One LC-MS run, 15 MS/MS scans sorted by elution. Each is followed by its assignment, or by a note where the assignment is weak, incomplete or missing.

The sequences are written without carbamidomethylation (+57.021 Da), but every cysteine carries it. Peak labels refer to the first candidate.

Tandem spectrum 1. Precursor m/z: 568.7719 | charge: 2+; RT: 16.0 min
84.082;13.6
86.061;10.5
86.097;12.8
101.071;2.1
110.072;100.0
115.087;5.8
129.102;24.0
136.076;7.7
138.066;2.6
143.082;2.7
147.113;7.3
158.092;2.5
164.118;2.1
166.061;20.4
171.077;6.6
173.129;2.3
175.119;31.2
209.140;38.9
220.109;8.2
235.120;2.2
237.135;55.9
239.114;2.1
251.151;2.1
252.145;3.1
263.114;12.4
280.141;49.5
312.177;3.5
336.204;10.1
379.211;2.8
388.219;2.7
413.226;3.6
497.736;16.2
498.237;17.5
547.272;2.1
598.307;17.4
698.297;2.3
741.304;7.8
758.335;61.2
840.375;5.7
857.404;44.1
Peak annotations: 101.071 imm Q | 110.072 imm H | 115.087 a1 | 143.082 b1 | 158.092 y1-NH3 | 175.119 y1 | 209.140 internal HV-CO | 237.135 internal HV | 239.114 internal TH | 252.145 a2 | 280.141 b2 | 312.177 y2 | 379.211 b3 | 413.226 y3 | 497.736 y8^2 | 498.237 y8^2 iso1 | 598.307 y5 | 741.304 y6-NH3 | 758.335 y6 | 840.375 y7-NH3 | 857.404 y7
Candidate: [+43.0058]-VHVCGQTHR
Conf.: very strong, 99%
Could also be: n/a
Calculated mass: 1135.5305 Da
Measured neutral mass: 1135.529 Da

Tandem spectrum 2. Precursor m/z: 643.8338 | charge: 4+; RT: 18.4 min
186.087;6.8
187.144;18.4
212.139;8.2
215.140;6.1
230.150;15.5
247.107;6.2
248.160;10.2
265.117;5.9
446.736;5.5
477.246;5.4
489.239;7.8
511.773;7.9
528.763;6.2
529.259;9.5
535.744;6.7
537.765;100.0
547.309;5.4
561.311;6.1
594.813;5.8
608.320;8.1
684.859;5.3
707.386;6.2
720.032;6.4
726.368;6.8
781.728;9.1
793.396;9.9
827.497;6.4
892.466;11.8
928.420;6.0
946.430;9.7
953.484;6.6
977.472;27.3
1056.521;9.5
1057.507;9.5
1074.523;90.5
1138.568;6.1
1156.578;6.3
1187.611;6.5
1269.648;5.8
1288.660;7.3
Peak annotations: 186.087 internal GQ | 187.144 internal TL-CO | 212.139 b2-H2O | 215.140 internal TL | 230.150 b2 | 247.107 internal YT-H2O | 248.160 y2 | 265.117 internal YT | 489.239 y8^2 | 511.773 b9^2 | 528.763 y9-H2O^2 | 529.259 y9-NH3^2 | 537.765 y9^2 | 561.311 b10^2 | 707.386 internal PREPQV | 720.032 y18^3 | 726.368 y12^2 | 781.728 y20^3 | 793.396 y6 | 977.472 y8 | 1056.521 y9-H2O | 1057.507 y9-NH3 | 1074.523 y9 | 1187.611 y10 | 1288.660 y11
Candidate: TKGQPREPQVYTLPPSREEMTK
Conf.: strong, 90%
Could also be: n/a
Calculated mass: 2571.3115 Da
Measured neutral mass: 2571.306 Da

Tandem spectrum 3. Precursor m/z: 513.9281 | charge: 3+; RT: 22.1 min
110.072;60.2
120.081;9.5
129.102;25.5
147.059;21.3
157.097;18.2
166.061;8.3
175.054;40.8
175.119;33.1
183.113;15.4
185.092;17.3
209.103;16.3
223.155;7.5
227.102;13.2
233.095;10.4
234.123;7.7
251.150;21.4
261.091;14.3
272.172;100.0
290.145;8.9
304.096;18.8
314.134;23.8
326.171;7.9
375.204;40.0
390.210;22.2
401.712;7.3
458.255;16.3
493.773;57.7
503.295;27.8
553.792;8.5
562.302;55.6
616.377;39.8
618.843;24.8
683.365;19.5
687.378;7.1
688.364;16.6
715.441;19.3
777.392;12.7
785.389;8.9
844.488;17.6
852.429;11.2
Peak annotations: 110.072 imm H | 147.059 a1 | 175.054 b1 | 175.119 y1 | 209.103 internal HA | 223.155 internal LH-CO | 227.102 internal EP | 251.150 internal LH | 272.172 y2 | 304.096 b2 | 375.204 y10^3 | 401.712 y7^2 | 458.255 y8^2 | 493.773 y9^2 | 553.792 y10-NH3^2 | 562.302 y10^2 | 618.843 y11^2 | 683.365 y12^2 | 785.389 y7-NH3
Candidate: [+43.0058]-MELHALSTGREPR
Conf.: very strong, 99%
Could also be: n/a
Calculated mass: 1538.7624 Da
Measured neutral mass: 1538.762 Da

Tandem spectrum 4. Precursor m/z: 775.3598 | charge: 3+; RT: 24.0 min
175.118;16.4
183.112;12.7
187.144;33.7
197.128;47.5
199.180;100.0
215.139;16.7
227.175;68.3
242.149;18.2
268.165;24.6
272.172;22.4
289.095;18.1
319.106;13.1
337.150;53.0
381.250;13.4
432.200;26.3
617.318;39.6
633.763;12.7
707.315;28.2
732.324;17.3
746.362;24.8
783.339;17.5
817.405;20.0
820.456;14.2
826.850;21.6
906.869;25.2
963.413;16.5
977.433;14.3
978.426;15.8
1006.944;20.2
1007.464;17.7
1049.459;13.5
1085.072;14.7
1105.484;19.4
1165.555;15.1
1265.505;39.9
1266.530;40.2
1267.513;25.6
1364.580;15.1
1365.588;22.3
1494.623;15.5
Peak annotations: 175.118 y1 | 187.144 internal TL-CO | 197.128 internal TL-H2O | 199.180 a2 | 215.139 internal TL | 227.175 b2 | 272.172 y2 | 381.250 b4-H2O | 432.200 y3 | 617.318 y5 | 633.763 y10^2 | 746.362 y6 | 783.339 y13^2 | 817.405 y7 | 826.850 y14^2 | 906.869 y15^2 | 963.413 y16^2 | 977.433 y8 | 1049.459 y18^2 | 1266.530 y10 | 1365.588 y11 | 1494.623 y12
Candidate: LLATLCSAEVCQ[+0.9840]CAEGKCPR
Conf.: strong, 90%
Could also be: n/a
Calculated mass: 2323.0429 Da
Measured neutral mass: 2323.058 Da

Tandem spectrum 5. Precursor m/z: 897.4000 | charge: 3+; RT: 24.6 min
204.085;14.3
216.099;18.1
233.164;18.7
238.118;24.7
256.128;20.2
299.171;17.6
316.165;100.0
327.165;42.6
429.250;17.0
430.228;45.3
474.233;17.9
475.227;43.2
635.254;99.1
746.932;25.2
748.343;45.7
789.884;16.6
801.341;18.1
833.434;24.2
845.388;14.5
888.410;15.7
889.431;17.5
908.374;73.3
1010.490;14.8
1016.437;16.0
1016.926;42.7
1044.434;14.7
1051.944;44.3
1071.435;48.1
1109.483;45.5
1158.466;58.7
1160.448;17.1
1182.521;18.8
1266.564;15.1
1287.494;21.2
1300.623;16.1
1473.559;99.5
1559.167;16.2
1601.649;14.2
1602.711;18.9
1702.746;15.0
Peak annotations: 216.099 internal SQ | 238.118 y4^2 | 256.128 b3 | 299.171 a4 | 316.165 internal PAF | 327.165 b4 | 429.250 internal PAFL | 474.233 b5 | 475.227 y4 | 635.254 y5 | 748.343 y6 | 801.341 y13^2 | 908.374 y7 | 1016.926 y17^2 | 1071.435 y8 | 1158.466 y9 | 1182.521 y20^2 | 1266.564 y22^2 | 1287.494 y10 | 1473.559 y12 | 1601.649 y13 | 1602.711 b16-NH3 | 1702.746 y14
Candidate: ASPAFLASQN[+0.9840]TKGEESYCICGNER
Conf.: weak, 50%
Could also be: ASPAFLASQ[+0.9840]NTKGEESYCICGNER [weak, 45%]
Measured neutral mass: 2689.178 Da

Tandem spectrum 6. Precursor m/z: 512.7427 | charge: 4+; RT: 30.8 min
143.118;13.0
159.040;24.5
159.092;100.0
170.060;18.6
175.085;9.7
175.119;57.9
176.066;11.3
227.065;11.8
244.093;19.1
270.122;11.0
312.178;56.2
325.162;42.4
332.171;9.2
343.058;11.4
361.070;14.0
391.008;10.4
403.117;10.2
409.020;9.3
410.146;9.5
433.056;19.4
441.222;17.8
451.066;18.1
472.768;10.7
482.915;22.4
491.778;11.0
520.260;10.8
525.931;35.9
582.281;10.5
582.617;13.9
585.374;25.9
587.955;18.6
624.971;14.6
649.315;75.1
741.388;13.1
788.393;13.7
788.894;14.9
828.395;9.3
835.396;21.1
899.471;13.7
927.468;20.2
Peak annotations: 159.040 b1 | 159.092 imm W | 175.119 y1 | 312.178 y2 | 325.162 y5^2 | 441.222 y3 | 482.915 y11^3 | 525.931 y12^3 | 587.955 y13^3 | 649.315 y5 | 788.393 y12^2 | 788.894 y12^2 iso1 | 835.396 y6
Candidate: [+43.0058]-DQWEDRIQVWHAEHR
Conf.: very strong, 99%
Could also be: n/a
Calculated mass: 2046.9409 Da
Measured neutral mass: 2046.942 Da

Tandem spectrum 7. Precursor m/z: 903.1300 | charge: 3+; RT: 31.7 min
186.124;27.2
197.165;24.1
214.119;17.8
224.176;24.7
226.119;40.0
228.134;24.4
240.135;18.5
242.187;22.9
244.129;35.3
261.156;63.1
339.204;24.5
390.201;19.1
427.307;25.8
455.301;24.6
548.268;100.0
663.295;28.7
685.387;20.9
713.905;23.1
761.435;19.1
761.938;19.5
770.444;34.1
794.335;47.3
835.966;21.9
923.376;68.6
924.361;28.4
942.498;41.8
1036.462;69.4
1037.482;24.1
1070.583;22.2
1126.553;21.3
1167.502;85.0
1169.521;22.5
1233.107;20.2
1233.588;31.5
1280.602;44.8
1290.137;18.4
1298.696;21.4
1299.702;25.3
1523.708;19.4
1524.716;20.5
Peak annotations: 186.124 internal NV-CO | 214.119 internal NV | 224.176 b2-H2O | 228.134 internal LN | 242.187 b2 | 244.129 y2-NH3 | 261.156 y2 | 339.204 b3-NH3 | 390.201 y3 | 427.307 a4 | 455.301 b4 | 548.268 y5 | 663.295 y6 | 685.387 b6 | 713.905 b12^2 | 761.435 b13-H2O^2 | 761.938 b13-NH3^2 | 770.444 b13^2 | 794.335 y7 | 835.966 b14^2 | 923.376 y8 | 942.498 b8 | 1036.462 y9 | 1070.583 b9 | 1126.553 y19^2 | 1167.502 y10 | 1233.107 y21^2 | 1280.602 y11 | 1298.696 b11 | 1299.702 b11 iso1 | 1523.708 y13 | 1524.716 y13 iso1
Candidate: KLNVTEQEKIDKLMIEMDGTENK as its M+1 isotope
Conf.: strong, 90%
Could also be: n/a
Calculated mass: 2705.3616 Da
Measured neutral mass: 2706.368 Da (M+1 peak)

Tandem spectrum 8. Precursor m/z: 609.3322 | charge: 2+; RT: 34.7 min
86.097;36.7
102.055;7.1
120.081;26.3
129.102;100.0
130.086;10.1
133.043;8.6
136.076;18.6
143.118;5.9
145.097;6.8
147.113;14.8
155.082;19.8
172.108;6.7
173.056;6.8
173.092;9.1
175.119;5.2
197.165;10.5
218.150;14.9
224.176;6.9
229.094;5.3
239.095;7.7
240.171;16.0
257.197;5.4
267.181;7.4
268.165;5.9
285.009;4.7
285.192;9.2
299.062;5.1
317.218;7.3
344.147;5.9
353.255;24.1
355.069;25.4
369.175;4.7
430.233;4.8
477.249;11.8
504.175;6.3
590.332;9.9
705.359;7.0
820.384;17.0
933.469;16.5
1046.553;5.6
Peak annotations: 86.097 imm L/I | 129.102 y1-H2O | 130.086 y1-NH3 | 133.043 imm C(cam) | 147.113 y1 | 172.108 b1 | 218.150 y2 | 257.197 a2 | 267.181 b2-H2O | 268.165 b2-NH3 | 285.192 b2 | 317.218 y3 | 344.147 internal LDD | 477.249 y4 | 504.175 internal DDIC | 590.332 y5 | 705.359 y6 | 820.384 y7 | 933.469 y8 | 1046.553 y9
Candidate: [+43.0058]-KILDDICVAK
Conf.: very strong, 99%
Could also be: n/a
Calculated mass: 1216.6486 Da
Measured neutral mass: 1216.650 Da

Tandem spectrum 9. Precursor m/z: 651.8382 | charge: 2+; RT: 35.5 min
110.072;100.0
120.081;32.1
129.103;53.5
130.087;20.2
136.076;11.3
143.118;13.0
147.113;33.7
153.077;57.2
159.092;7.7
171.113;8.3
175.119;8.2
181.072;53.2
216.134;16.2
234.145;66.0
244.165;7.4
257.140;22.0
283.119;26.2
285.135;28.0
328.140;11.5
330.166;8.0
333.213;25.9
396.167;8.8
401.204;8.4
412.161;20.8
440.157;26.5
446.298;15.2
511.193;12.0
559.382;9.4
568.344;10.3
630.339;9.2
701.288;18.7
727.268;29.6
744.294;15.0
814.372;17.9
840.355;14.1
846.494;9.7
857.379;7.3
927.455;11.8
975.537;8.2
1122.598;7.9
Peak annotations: 110.072 imm H | 120.081 imm F | 129.103 y1-H2O | 130.087 y1-NH3 | 147.113 y1 | 153.077 a1 | 181.072 b1 | 216.134 y2-H2O | 234.145 y2 | 328.140 b2 | 330.166 internal TDI | 333.213 y3 | 401.204 internal ATDI | 446.298 y4 | 559.382 y5 | 744.294 b6 | 846.494 y8 | 857.379 b7 | 975.537 y9 | 1122.598 y10
Candidate: [+43.0058]-HFEATDILVSK
Conf.: very strong, 99%
Could also be: n/a
Calculated mass: 1301.6616 Da
Measured neutral mass: 1301.662 Da

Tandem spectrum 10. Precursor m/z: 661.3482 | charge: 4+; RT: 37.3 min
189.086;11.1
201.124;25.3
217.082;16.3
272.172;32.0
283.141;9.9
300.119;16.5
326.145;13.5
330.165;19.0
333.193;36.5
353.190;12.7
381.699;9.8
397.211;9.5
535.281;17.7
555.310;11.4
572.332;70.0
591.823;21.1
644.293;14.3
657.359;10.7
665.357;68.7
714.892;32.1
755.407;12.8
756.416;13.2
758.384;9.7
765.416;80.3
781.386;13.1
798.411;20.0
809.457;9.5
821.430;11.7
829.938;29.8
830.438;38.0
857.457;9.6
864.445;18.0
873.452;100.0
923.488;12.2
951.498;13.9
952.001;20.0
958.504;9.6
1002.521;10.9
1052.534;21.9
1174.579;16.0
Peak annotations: 189.086 internal SE-CO | 201.124 internal VT | 217.082 internal SE | 326.145 b3-NH3 | 330.165 internal ETV | 535.281 y8^2 | 555.310 y4-NH3 | 572.332 y4 | 591.823 y9^2 | 665.357 y10^2 | 714.892 y11^2 | 756.416 y12-H2O^2 | 765.416 y12^2 | 781.386 b8-NH3 | 798.411 b8 | 821.430 y13-NH3^2 | 829.938 y13^2 | 830.438 y13^2 iso1 | 864.445 y14-H2O^2 | 873.452 y14^2 | 951.498 y16^2 | 952.001 y16^2 iso1
Candidate: [+43.0058]-NGKPVTTGVSETVFLPREDHLFR
Conf.: very strong, 99%
Could also be: n/a
Calculated mass: 2641.3612 Da
Measured neutral mass: 2641.364 Da

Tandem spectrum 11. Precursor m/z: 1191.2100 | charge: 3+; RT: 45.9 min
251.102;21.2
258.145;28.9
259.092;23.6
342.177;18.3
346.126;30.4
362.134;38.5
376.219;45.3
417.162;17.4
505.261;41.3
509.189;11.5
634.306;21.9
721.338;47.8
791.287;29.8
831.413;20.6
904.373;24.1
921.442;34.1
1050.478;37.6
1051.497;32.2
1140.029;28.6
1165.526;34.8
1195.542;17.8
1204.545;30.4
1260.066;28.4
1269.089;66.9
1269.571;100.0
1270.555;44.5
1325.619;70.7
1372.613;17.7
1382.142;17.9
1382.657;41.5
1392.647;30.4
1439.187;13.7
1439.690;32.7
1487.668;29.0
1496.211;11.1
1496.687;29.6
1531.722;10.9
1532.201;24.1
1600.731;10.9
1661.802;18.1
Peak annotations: 251.102 b2 | 258.145 y2-NH3 | 259.092 internal EE | 342.177 internal NNL | 346.126 internal SEE | 362.134 b3-H2O | 376.219 y3 | 417.162 internal SEEA | 505.261 y4 | 509.189 b4 | 634.306 y5 | 721.338 y6 | 791.287 b7-NH3 | 831.413 y15^2 | 904.373 b8-NH3 | 921.442 y8 | 1050.478 y9 | 1051.497 y19-NH3^2 | 1140.029 y20^2 | 1165.526 y10 | 1195.542 y21-H2O^2 | 1204.545 y21^2 | 1260.066 y22-H2O^2 | 1269.089 y22^2 | 1325.619 y23^2 | 1382.142 y24^2 | 1392.647 y13 | 1439.187 y25^2 | 1439.690 y25^2 iso1 | 1487.668 y26-NH3^2 | 1496.211 y26^2 | 1531.722 y27^2 | 1661.802 y15
Candidate: YSEEANNLIEECEQAERLGAVDESLSEETQK as its M+1 isotope
Conf.: strong, 90%
Could also be: n/a
Calculated mass: 3569.5951 Da
Measured neutral mass: 3570.608 Da (M+1 peak)

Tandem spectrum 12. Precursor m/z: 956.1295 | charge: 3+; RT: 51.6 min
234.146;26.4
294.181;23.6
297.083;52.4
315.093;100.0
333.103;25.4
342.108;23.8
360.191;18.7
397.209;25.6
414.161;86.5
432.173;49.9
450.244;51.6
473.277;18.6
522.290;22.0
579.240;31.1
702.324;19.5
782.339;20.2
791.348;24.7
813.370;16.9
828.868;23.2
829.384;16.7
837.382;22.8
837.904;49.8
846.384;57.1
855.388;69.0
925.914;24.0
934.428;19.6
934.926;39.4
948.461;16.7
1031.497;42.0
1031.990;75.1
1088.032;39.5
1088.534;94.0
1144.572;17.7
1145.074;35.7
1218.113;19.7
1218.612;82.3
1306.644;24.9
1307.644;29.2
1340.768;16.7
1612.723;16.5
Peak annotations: 315.093 b3-H2O | 333.103 b3 | 414.161 b4-H2O | 432.173 b4 | 450.244 y3 | 579.240 b5 | 702.324 y5 | 1031.497 y18^2 | 1031.990 y18^2 iso1 | 1088.032 y19^2 | 1088.534 y19^2 iso1 | 1144.572 y20^2 | 1145.074 y20^2 iso1 | 1218.113 y21^2 | 1306.644 y11 | 1307.644 y11 iso1
Candidate: [+43.0058]-DSSVFILGNTDRPDASAVYLHDFQR
Conf.: strong, 90%
Could also be: n/a
Calculated mass: 2865.3682 Da
Measured neutral mass: 2865.367 Da

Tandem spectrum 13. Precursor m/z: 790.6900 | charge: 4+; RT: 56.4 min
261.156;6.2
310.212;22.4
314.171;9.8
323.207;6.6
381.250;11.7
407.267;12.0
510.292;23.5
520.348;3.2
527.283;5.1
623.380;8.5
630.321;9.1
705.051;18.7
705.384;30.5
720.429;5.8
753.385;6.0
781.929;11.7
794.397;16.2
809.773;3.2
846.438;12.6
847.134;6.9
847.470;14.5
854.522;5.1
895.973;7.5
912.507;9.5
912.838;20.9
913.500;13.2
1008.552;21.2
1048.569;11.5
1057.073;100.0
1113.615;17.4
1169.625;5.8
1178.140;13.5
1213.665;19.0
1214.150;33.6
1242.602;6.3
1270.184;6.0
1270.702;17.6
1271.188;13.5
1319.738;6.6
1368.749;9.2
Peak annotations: 310.212 internal VPL | 314.171 internal IAE | 323.207 internal PPK | 381.250 internal PVIA | 407.267 internal VPLP | 510.292 internal PVIAE | 520.348 internal PLPVI | 623.380 internal PVIAEL | 630.321 y11^2 | 705.051 y19^3 | 705.384 y19^3 iso1 | 753.385 y13^2 | 794.397 y7 | 846.438 y15^2 | 847.134 y23^3 | 847.470 y23^3 iso1 | 895.973 y16^2 | 912.507 y25^3 | 912.838 y25^3 iso1 | 1008.552 y18^2 | 1048.569 y19-NH3^2 | 1057.073 y19^2 | 1113.615 y20^2 | 1169.625 y21-NH3^2 | 1178.140 y21^2 | 1213.665 y22^2 | 1242.602 y11-NH3 | 1319.738 y24^2
Candidate: N[+0.9840]VPLPVIAELPPKVSVFVPPRDGFFGNPR
Conf.: moderate, 75%
Could also be: NVPLPVIAELPPKVSVFVPPRDGFFGNPR as its M+1 isotope [very weak, 15%]
Measured neutral mass: 3158.731 Da

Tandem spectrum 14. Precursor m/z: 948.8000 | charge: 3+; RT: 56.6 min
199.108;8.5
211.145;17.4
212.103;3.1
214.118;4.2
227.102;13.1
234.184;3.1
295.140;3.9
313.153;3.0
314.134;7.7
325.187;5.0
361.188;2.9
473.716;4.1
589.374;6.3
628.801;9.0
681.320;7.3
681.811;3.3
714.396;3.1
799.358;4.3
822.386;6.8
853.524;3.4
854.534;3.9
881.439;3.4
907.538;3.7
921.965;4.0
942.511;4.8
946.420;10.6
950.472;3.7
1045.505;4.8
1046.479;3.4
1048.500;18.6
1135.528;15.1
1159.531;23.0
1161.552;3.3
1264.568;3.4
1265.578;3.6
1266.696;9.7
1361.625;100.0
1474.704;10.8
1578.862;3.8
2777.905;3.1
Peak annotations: 199.108 internal PE-CO | 211.145 internal PL | 212.103 internal NP | 214.118 internal VN | 227.102 internal PE | 314.134 internal PES | 325.187 internal NPL | 361.188 internal FVN | 473.716 b9^2 | 628.801 b12^2 | 681.320 y11^2 | 799.358 b8 | 822.386 y6 | 946.420 b9 | 1045.505 b10 | 1048.500 y8 | 1135.528 y9 | 1159.531 b11 | 1264.568 y10 | 1265.578 y10 iso1 | 1361.625 y11 | 1474.704 y12
Candidate: DSENKGPAFVNPLIPESPEEEELFR as its M+1 isotope
Conf.: strong, 90%
Could also be: n/a
Calculated mass: 2842.3661 Da
Measured neutral mass: 2843.378 Da (M+1 peak)

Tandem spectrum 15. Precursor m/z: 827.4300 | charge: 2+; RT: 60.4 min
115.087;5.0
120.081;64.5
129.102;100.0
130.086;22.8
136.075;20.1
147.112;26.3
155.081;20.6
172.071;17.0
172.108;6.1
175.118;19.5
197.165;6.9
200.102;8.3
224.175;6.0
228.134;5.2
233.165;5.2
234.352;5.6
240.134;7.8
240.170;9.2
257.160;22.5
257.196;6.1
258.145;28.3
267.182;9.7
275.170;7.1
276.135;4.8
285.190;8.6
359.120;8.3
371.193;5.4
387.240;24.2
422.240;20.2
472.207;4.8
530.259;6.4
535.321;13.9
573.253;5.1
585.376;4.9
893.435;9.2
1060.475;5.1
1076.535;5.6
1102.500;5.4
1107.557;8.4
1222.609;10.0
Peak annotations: 120.081 imm F | 129.102 y1-H2O | 130.086 y1-NH3 | 147.112 y1 | 172.108 b1 | 228.134 internal LN | 257.160 y2-H2O | 257.196 a2 | 258.145 y2-NH3 | 267.182 b2-H2O | 275.170 y2 | 276.135 internal FQ | 285.190 b2 | 359.120 internal NED | 422.240 y3 | 530.259 b4-NH3 | 535.321 y4 | 893.435 y7 | 1102.500 b9-NH3 | 1107.557 y9 | 1222.609 y10
Candidate: [+43.0058]-KLFDTLNEDLFQK
Conf.: very strong, 99%
Could also be: n/a
Calculated mass: 1652.8410 Da
Measured neutral mass: 1652.845 Da

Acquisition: This sample is of Homo sapiens origin. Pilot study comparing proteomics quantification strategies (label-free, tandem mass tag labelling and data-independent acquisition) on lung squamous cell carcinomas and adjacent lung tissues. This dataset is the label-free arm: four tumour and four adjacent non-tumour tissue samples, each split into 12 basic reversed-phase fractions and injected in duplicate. Experimental condition: material: lung tissue; clinical group: lung squamous cell carcinoma tumor; method: label-free LC-MS/MS, Q Exactive, basic reversed-phase fractionation; fraction: bRPLC fraction 02. Digested with trypsin. For these spectra the fragmentation method was HCD.